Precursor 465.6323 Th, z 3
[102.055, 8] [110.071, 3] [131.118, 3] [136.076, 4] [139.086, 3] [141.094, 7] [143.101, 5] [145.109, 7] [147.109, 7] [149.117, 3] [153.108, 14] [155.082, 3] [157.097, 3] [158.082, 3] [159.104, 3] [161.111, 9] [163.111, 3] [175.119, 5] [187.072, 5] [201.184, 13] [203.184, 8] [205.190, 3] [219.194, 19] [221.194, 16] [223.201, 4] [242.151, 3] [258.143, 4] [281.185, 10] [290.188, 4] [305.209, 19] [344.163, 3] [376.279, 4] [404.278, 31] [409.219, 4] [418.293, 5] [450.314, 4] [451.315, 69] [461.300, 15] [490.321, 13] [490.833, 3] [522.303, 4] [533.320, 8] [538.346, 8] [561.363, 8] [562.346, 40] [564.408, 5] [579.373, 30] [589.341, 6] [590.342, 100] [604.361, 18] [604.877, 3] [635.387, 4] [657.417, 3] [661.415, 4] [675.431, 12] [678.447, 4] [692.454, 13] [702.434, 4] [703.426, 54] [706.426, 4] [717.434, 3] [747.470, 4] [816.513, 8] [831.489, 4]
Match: (itraq8)-VGEILQK(itraq8)
Chance of being right: 99%
Formula: C49[13C]14H111N15[15N]2O17
Monoisotopic mass: 1393.8754 Da
Explained intensity: 59%
Bonds covered: 6 of 6
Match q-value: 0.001
From protein: Mitochondrial import inner membrane translocase subunit (PTTT1_LOCUS5654, A0A8J9X0V5)
Location: 46-52
Species: Phaeodactylum tricornutum
Measured neutral mass: 1393.875 Da
Residues the ladder does not order: none
Matched peaks: 590.342 (b3), 451.315 (y1), 703.426 (b4), 562.346 (a3), 404.278 (b1), 579.373 (y2), 305.209 (cleaved tag), 461.300 (b2), 692.454 (y3), 675.431 (y3-NH3), 102.055 (immonium E), 561.363 (y2-H2O), 816.513 (b5), 187.072 (internal GE), 290.188 (y2^2+)

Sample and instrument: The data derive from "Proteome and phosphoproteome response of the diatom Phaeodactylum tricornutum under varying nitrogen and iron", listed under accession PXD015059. The specimen is from Phaeodactylum tricornutum. Sample conditions: material: cells. enzyme=trypsin. Data were collected on LTQ Orbitrap Velos.